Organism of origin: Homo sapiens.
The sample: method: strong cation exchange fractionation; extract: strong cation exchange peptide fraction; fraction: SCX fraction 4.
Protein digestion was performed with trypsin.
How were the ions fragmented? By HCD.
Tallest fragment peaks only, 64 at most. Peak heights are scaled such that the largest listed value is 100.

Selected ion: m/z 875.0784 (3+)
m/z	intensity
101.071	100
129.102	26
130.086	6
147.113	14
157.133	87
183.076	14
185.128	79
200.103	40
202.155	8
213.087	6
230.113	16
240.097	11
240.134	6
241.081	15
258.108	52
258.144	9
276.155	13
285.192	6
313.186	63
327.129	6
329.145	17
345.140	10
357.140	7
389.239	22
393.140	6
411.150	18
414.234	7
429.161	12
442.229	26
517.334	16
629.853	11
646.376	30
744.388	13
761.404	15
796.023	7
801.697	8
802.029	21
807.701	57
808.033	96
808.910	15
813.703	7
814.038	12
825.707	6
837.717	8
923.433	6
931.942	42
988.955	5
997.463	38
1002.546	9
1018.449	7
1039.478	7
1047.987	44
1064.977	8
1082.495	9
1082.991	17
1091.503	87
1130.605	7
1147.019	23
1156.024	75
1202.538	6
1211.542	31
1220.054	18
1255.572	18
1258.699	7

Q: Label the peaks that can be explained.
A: 147.11 y1, 276.16 y2, 389.24 y3, 517.33 y4, 646.38 y5, 761.40 y6, 1002.55 y8, 1130.61 y9, 1258.70 y10, 629.85 y10++, 744.39 y12++, 808.91 y13++, 931.94 y15++, 997.46 y16++, 1047.99 y17++, 1091.50 y18++, 1156.02 y19++, 1220.05 y20++, 813.70 y20+++, 1255.57 y21++, 185.13 b2, 313.19 b3, 442.23 b4, 129.10 y1-H2O, 130.09 y1-NH3, 258.14 y2-H2O, 923.43 y15-NH3++, 988.96 y16-NH3++, 1039.48 y17-NH3++, 1082.50 y18-H2O++, 1082.99 y18-NH3++, 1147.02 y19-H2O++, 1211.54 y20-NH3++, 157.13 a2, 285.19 a3, 414.23 a4, 200.10 int AQ, 230.11 int QE-CO, 240.10 int QE-H2O, 258.11 int QE, 327.13 int QES-H2O, 329.15 int AQE, 345.14 int QES, 101.07 imm(Q), 814.04 y20+++ M+1

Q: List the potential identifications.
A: LAQESTMDMENDKQQLDEKLEK (very high)